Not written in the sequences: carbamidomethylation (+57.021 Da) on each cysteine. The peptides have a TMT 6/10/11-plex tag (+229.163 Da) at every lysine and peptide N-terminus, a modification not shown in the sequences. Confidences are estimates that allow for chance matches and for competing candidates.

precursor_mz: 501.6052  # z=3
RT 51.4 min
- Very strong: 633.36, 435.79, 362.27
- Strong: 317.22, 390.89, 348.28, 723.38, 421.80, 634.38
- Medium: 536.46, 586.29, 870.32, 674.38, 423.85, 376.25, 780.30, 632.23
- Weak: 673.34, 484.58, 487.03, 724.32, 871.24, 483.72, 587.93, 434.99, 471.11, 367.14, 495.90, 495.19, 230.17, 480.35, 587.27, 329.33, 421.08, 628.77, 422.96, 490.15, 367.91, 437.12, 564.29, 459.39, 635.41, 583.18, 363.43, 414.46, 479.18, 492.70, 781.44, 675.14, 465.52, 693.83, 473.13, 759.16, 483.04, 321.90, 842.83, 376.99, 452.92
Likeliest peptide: VPCHFPCK [99%]
Mods: only the fixed ones; Formula: C62[13C]8H109N15[15N]2O15S2; Matched intensity: 78%; Bond coverage: 6 of 7; Species: Homo sapiens; Residues whose order the peaks leave open: P2-C3
Marked peaks: 376.25 [y1+] | 536.46 [y2+] | 633.36 [y3+] | 317.22 [y3++] | 780.30 [y4+] | 390.89 [y4++] | 587.93 [y7++] | 586.29 [b3+] | 723.38 [b4+] | 362.27 [b4++] | 870.32 [b5+] | 435.79 [b5++] | 587.27 [b3+ iso1] | 634.38 [y3+ iso1] | 724.32 [b4+ iso1] | 781.44 [y4+ iso1] | 871.24 [b5+ iso1]

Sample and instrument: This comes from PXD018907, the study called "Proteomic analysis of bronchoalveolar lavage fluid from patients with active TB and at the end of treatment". This sample is of Homo sapiens origin. Recorded for this sample: material: bronchoalveolar lavage fluid supernatant; mixed groups: active TB pretreatment and end of treatment in one TMT set; extract: albumin and IgG depleted, C18 StageTip fractionated peptides; fraction: fraction 10. Digest: trypsin. MS2 spectra: CID, acquired on Orbitrap Fusion Lumos. MS2 resolution: low (0.5 m/z tolerance).